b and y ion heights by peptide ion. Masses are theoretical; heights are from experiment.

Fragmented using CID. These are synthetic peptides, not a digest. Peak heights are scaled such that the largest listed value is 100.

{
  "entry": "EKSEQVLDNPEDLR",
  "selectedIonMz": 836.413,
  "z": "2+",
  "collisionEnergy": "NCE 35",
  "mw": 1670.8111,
  "mz": [258.145, 288.203, 345.177, 403.230, 407.719, 474.219, 486.243, 522.254, 532.273, 599.807, 602.278, 629.325, 635.302, 664.328, 701.346, 707.844, 743.368, 749.357, 814.430, 858.395, 929.457, 971.479, 1043.500, 1070.548, 1140.553, 1198.606, 1269.596, 1327.649, 1384.623, 1414.681, 1497.707],
  "intensity": [2, 42, 5, 6, 1, 3, 1, 1, 2, 1, 3, 46, 1, 1, 7, 1, 100, 1, 10, 46, 44, 78, 12, 36, 1, 17, 4, 8, 41, 26, 3],
  "ann": ["b(2)", "y(2)", "b(3)", "y(3)", "b(7)(2+)", "b(4)", "y(8)(2+)", "b(9)(2+)", "y(4)", "y(10)(2+)", "b(5)", "y(5)", "b(11)(2+)", "y(11)(2+)", "b(6)", "y(12)(2+)", "y(6)", "b(13)(2+)", "b(7)", "y(7)", "b(8)", "y(8)", "b(9)", "y(9)", "b(10)", "y(10)", "b(11)", "y(11)", "b(12)", "y(12)", "b(13)"]
}

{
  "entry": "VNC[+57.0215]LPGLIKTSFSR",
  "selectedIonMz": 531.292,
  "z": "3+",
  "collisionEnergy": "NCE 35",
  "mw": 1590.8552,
  "mz": [175.119, 205.113, 214.119, 262.151, 299.153, 363.201, 374.149, 409.219, 419.743, 476.285, 487.233, 496.251, 498.289, 504.795, 548.813, 553.322, 584.286, 592.329, 597.299, 609.864, 665.863, 689.879, 709.379, 725.394, 746.901, 754.392, 838.478, 867.476, 951.562, 995.571, 1008.584, 1105.636],
  "intensity": [1, 1, 8, 1, 1, 1, 7, 1, 1, 1, 4, 1, 16, 1, 1, 36, 1, 1, 4, 20, 1, 100, 1, 1, 21, 1, 1, 1, 1, 1, 1, 1],
  "ann": ["y(1)", "y(3)(2+)", "b(2)", "y(2)", "y(5)(2+)", "y(6)(2+)", "b(3)", "y(3)", "y(7)(2+)", "y(8)(2+)", "b(4)", "y(4)", "b(9)(2+)", "y(9)(2+)", "b(10)(2+)", "y(10)(2+)", "b(5)", "b(11)(2+)", "y(5)", "y(11)(2+)", "b(12)(2+)", "y(12)(2+)", "b(13)(2+)", "y(6)", "y(13)(2+)", "b(7)", "y(7)", "b(8)", "y(8)", "b(9)", "y(9)", "y(10)"]
}

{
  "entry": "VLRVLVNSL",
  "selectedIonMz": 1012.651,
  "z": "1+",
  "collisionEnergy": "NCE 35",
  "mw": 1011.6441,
  "mz": [333.177, 369.261, 432.245, 468.329, 545.329, 581.413, 644.398, 680.482, 794.525, 800.499, 881.557, 913.583],
  "intensity": [2, 66, 1, 27, 6, 30, 7, 34, 99, 33, 100, 16],
  "ann": ["y(3)", "b(3)", "y(4)", "b(4)", "y(5)", "b(5)", "y(6)", "b(6)", "b(7)", "y(7)", "b(8)", "y(8)"]
}

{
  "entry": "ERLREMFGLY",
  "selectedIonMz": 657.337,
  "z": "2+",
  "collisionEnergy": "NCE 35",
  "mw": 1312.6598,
  "mz": [286.151, 295.165, 342.693, 352.187, 399.235, 408.213, 458.223, 481.747, 499.255, 510.258, 555.336, 566.800, 592.816, 630.296, 684.379, 759.338, 815.419, 915.439, 962.488, 1019.509, 1028.523, 1132.593],
  "intensity": [3, 4, 6, 2, 3, 4, 2, 4, 2, 24, 7, 40, 100, 5, 2, 1, 2, 3, 1, 2, 11, 2],
  "ann": ["b(2)", "y(2)", "b(5)(2+)", "y(3)", "b(3)", "b(6)(2+)", "y(7)(2+)", "b(7)(2+)", "y(4)", "b(8)(2+)", "b(4)", "b(9)(2+)", "y(9)(2+)", "y(5)", "b(5)", "y(6)", "b(6)", "y(7)", "b(7)", "b(8)", "y(8)", "b(9)"]
}

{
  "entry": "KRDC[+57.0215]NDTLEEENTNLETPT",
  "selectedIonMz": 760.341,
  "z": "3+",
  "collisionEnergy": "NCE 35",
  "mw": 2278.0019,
  "mz": [217.118, 285.203, 318.166, 395.169, 400.230, 445.693, 447.209, 502.235, 560.261, 560.293, 566.756, 631.278, 674.304, 674.336, 695.799, 752.820, 775.383, 789.331, 803.344, 860.366, 889.426, 890.378, 981.429, 1003.463, 1018.469, 1031.953, 1075.961, 1080.479, 1132.505, 1147.511, 1261.548, 1276.554, 1389.638, 1390.590, 1490.686, 1504.633],
  "intensity": [2, 1, 2, 1, 1, 1, 1, 1, 1, 1, 3, 3, 1, 1, 2, 1, 1, 1, 1, 2, 1, 1, 22, 1, 1, 100, 1, 1, 1, 1, 1, 1, 1, 1, 1, 1],
  "ann": ["y(2)", "b(2)", "y(3)", "b(6)(2+)", "b(3)", "b(7)(2+)", "y(4)", "b(8)(2+)", "b(4)", "y(5)", "b(9)(2+)", "b(10)(2+)", "b(5)", "y(6)", "b(11)(2+)", "b(12)(2+)", "y(7)", "b(6)", "b(13)(2+)", "b(14)(2+)", "y(8)", "b(7)", "b(16)(2+)", "b(8)", "y(9)", "b(17)(2+)", "y(18)(2+)", "b(18)(2+)", "b(9)", "y(10)", "b(10)", "y(11)", "y(12)", "b(11)", "y(13)", "b(12)"]
}